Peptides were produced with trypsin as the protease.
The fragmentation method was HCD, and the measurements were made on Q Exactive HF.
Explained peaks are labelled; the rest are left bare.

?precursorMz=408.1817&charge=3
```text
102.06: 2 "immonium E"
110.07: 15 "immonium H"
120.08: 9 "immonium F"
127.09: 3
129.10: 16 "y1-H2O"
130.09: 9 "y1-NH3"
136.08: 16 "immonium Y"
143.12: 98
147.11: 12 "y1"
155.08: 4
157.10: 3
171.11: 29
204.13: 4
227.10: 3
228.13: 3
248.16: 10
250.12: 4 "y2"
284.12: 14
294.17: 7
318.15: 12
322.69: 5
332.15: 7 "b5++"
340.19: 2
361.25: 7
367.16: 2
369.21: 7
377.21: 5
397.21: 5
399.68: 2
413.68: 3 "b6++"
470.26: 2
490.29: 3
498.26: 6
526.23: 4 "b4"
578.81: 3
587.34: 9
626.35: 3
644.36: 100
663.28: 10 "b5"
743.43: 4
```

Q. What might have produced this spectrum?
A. (pyro)-QREEHYFCK (prob. 0.99)
Looks chimeric with: AVGPEITK [z=2] - b2 171.11, b3 228.13, y2 248.16, y3 361.25, y5 587.34, y6 644.36, y7 743.43